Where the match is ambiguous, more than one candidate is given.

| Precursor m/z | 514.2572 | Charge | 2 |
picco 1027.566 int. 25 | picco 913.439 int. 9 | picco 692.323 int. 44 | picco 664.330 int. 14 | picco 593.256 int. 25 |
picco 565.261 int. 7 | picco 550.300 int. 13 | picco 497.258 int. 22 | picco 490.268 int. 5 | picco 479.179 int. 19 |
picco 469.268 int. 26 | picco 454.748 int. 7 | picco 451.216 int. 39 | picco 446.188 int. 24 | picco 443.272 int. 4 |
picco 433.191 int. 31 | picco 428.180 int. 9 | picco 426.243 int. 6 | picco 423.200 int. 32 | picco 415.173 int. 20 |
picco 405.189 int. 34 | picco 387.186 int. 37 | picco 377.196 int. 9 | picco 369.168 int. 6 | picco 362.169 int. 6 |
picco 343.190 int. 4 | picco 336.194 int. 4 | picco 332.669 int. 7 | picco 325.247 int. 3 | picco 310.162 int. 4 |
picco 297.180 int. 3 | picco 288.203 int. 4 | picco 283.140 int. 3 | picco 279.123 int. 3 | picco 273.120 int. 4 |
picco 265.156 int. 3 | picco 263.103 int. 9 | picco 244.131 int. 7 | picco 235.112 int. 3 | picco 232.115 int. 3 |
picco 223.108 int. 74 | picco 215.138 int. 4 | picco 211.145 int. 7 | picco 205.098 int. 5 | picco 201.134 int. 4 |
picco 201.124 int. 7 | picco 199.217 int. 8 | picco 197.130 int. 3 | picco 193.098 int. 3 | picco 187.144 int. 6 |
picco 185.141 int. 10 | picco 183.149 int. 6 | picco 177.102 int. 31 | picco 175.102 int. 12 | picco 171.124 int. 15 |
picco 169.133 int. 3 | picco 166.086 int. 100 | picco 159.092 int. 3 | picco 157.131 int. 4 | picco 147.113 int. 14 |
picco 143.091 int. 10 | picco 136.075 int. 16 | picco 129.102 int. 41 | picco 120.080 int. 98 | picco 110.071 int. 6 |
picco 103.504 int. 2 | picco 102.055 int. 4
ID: SDKDFVIGF (confidence 0.99)
Formula: C48H70N10O15 | Theoretical neutral mass: 1026.5022 Da | Observed mass: 1026.500 Da | Order not fixed by the main ion series: S1-D4
Marked peaks: y1 (166.086); immonium F (120.080); y2 (223.108); b6 (692.323); b8-NH3^2 (423.200); b5 (593.256); b4 (446.188); a6 (664.330); b4-H2O (428.180); a5 (565.261); int(DFV) (362.169); y2-H2O (205.098); int(KDFV) (490.268); y3 (336.194)

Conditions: Proteins were digested with trypsin.